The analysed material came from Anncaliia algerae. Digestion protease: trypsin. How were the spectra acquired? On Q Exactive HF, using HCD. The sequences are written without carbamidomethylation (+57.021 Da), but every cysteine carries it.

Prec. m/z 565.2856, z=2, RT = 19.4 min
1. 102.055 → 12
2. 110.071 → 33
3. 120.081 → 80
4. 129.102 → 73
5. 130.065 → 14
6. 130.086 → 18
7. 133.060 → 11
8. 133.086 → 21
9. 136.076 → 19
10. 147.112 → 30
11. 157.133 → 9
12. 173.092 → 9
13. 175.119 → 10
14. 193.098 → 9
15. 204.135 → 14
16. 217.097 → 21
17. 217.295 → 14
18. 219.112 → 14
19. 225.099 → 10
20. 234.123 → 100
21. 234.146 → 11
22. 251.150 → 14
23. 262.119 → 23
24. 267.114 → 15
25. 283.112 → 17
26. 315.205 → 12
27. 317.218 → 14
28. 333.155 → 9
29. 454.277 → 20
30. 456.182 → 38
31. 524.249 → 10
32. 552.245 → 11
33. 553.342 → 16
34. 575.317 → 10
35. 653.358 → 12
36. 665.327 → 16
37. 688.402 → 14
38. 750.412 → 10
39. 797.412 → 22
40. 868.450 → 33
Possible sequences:
#1 NFAEDVHLGK (99%)
Chemical formula: C50H76N14O16
Monoisotopic mass: 1128.5564 Da
Mass error: +0.2 ppm
Matched intensity: 62%
Cleavages seen: 7 of 9
Observed mass: 1128.557 Da
Residues the ladder does not order: N1-F2, E4-D5
Explained peaks:
m/z 102.06: imm E
m/z 110.07: imm H
m/z 120.08: imm F
m/z 129.10: y1-H2O
m/z 130.09: y1-NH3
m/z 147.11: y1
m/z 204.14: y2
m/z 219.11: int(FA)
m/z 234.12: a2
m/z 251.15: int(HL)
m/z 262.12: b2
m/z 317.22: y3
m/z 333.16: b3
m/z 454.28: y4
m/z 553.34: y5
m/z 797.41: y7
m/z 868.45: y8